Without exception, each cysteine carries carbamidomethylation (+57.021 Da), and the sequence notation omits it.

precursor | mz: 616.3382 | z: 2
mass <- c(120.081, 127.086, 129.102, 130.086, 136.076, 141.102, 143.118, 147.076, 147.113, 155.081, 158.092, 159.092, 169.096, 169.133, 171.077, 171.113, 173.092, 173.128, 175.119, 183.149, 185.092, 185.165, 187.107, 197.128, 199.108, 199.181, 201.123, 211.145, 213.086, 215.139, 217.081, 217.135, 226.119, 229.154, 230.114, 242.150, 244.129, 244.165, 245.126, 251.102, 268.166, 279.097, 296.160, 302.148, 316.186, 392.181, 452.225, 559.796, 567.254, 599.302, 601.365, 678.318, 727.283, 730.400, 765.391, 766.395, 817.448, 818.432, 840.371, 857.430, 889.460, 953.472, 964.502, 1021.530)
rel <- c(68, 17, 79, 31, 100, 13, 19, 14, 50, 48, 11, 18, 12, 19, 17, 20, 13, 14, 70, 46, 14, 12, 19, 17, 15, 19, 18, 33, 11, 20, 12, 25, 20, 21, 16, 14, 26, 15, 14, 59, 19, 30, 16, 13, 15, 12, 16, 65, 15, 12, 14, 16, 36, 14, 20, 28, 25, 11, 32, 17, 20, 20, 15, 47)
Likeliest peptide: LPGFSEGVQAVK, almost certain, 99%
Modifications: none
Precursor error: +0.8 ppm
Matched intensity: 34%
Backbone bonds with an ion: 7 of 11
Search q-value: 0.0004
Protein match: DNA repair protein rhp26 (rhp26, A0ABP0DBA5)
Location: 217-228
Neutral mass: 1230.662 Da
Order taken from the database: G7-V11
Peak assignments: {"F immonium": 120.081, "y1-H2O": 129.102, "y1-NH3": 130.086, "y1": 147.113, "a2": 183.149, "b2": 211.145, "y2-NH3": 229.154, "b3": 268.166, "internal PGF": 302.148, "y11(2+)": 559.796, "y6": 601.365, "y7": 730.400, "y8": 817.448, "y9": 964.502, "y10": 1021.530}

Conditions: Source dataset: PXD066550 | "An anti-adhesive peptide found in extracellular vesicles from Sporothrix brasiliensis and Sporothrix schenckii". Sample organism: Sporothrix sp. The proteins underwent trypsin digestion. Instrument: Orbitrap Exploris 480 (fragmentation by HCD).